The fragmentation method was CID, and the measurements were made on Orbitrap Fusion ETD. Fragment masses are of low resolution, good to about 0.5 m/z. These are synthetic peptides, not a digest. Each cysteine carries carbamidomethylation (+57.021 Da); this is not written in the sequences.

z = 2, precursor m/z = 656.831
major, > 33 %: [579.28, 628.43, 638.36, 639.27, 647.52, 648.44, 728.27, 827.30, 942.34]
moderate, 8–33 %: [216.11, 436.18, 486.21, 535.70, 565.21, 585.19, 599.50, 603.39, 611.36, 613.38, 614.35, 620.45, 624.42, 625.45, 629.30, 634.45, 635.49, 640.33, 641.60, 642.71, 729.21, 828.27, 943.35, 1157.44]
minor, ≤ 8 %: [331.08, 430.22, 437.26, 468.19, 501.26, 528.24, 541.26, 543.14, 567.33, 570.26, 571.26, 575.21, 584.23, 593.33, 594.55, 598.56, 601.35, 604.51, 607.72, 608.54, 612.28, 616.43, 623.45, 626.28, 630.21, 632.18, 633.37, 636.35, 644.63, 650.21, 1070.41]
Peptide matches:
- [Acetyl]-ISKDVYENFR 85%
Modifications: acetylation on the N-terminus
Formula: C59H89N15O19
Share of listed intensity explained: 51%
Bonds covered: 7 of 9
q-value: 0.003
Precursor neutral mass: 1311.647 Da
Peak labels:
- 436.18: y3
- 437.26: y3 13C
- 468.19: b4-H2O
- 486.21: b4
- 535.70: y8 2+
- 565.21: y4
- 567.33: b5-H2O
- 579.28: y9 2+
- 585.19: b5
- 647.52: parent-H2O 2+
- 728.27: y5
- 729.21: y5 13C
- 827.30: y6
- 828.27: y6 13C
- 942.34: y7
- 943.35: y7 13C
- 1070.41: y8
- 1157.44: y9